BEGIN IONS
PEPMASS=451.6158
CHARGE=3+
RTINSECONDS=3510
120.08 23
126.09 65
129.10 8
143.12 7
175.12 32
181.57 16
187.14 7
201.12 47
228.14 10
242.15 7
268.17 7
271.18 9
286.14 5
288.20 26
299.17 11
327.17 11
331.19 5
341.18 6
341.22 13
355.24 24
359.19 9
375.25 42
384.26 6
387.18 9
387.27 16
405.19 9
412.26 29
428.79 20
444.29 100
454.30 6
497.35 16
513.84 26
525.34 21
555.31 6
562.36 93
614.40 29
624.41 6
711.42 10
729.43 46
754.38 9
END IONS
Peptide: LAK[+42.0106]GLVDK[+42.0106]GVLR 85%; alternatively something else 15%
PTMs: acetylation on K3 and acetylation on K8
Elemental formula: C61H109N17O17
Error: +5.0 ppm
Matched intensity: 58%
Backbone bonds with an ion: 9 of 11
Measured neutral mass: 1351.826 Da
Explained peaks: 444.29 (y4); 126.09 (imm(K(ac)-NH3)); 729.43 (y6); 175.12 (y1); 614.40 (y5); 412.26 (b4); 288.20 (y2); 355.24 (b3); 525.34 (b5); 497.35 (a5); 387.27 (y3); 341.22 (K[+42.0106]GL internal); 299.17 (AK[+42.0106]G internal); 228.14 (K[+42.0106]G internal); 711.42 (y6-H2O); 271.18 (y2-NH3); 143.12 (imm(K(ac))); 242.15 (AK[+42.0106] internal); 384.26 (a4); 624.41 (b6); 286.14 (DK[+42.0106] internal)

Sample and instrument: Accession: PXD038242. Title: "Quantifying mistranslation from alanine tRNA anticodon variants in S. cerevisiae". The biological material was derived from Saccharomyces cerevisiae. Enzyme used for proteolysis: trypsin. How were the spectra acquired? On Orbitrap Eclipse, using HCD.